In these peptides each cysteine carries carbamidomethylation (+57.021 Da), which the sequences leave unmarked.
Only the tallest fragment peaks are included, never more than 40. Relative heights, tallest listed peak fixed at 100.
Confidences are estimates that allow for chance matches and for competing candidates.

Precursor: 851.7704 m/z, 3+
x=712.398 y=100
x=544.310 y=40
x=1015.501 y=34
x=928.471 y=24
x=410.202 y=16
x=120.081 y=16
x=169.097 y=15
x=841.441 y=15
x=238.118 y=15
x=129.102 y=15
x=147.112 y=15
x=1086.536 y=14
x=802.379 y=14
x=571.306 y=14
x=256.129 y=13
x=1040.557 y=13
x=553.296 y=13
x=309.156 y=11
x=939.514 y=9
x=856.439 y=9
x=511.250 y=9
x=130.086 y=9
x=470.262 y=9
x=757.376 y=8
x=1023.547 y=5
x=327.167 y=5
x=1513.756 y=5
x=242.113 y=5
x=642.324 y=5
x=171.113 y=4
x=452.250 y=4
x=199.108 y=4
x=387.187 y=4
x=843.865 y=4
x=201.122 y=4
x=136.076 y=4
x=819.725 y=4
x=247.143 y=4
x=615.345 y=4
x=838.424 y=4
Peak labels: 147.112 y1, 544.310 y6, 615.345 y7, 712.398 y8, 841.441 y9, 928.471 y10, 1015.501 y11, 1086.536 y12, 1513.756 y17, 757.376 y17++, 470.262 b5, 571.306 b6, 939.514 b10, 1040.557 b11, 129.102 y1-H2O, 130.086 y1-NH3, 201.122 y2-NH3, 452.250 b5-H2O, 553.296 b6-H2O, 169.097 int. AP, 171.113 int. PT-CO, 199.108 int. PT, 238.118 int. PAS-H2O, 256.129 int. PAS, 327.167 int. PASA, 387.187 int. PTST
Peptide: LAPTSTPASITPASATASSEPAPASAAK, probability 90%
Modifications: none
Formula: C109H181N29O41
Calculated mass: 2552.2970 Da
Error: -3.0 ppm
Share of listed intensity explained: 79%
Bond coverage: 12 of 27
Taxon: Homo sapiens
Neutral mass: 2552.289 Da

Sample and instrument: organism=Homo sapiens. Conditions of this sample: method: Q Exactive, LC-MS/MS. The experiment used HCD for fragmentation.